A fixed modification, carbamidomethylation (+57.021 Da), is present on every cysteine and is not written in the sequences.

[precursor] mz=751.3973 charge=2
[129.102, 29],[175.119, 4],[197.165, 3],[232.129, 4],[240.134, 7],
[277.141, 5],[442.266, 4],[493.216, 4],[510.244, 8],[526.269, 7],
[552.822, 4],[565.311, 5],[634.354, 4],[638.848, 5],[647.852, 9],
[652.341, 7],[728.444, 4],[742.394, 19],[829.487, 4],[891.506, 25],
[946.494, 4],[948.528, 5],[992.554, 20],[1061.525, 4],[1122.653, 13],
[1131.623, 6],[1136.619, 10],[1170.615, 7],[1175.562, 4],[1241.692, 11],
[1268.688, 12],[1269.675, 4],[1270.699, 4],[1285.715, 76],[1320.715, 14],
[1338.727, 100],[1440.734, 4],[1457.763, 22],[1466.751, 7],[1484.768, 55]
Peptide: SEHRTPTKGGIRY (0.99)
Elemental formula: C64H104N22O20
Calculated monoisotopic mass: 1500.7797 Da
Mass error: +0.2 ppm
Protein match: Glutamate dehydrogenase (gdh-1, Q23621)
Position in protein: 118-130
Species: Caenorhabditis elegans
Neutral mass: 1500.780 Da
Peak labels: y11 1285.715 | y8 891.506 | y9 992.554 | precursor-H2O++ 742.394 | b12 1320.715 | y11-NH3 1268.688 | b4 510.244 | b10++ 526.269 | y10-NH3 1131.623 | y5 565.311 | y11-H2O++ 634.354 | b4-NH3 493.216

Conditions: Sample origin: Caenorhabditis elegans. Conditions of this sample: strain: syp-4::ha(ie29); gfp::cosa-1(meIs8); genotype: HA-tagged SYP-4, GFP-tagged COSA-1; material: meiotic nuclei from germline; time: young adult (48 hours after L1); medium: peptone-enriched nematode growth medium with E. coli OP50; treatment: bait: anti-HA antibody (SYP-4::HA); extract: anti-HA immunoprecipitation, in-gel digestion. Cleavage enzyme: chymotrypsin.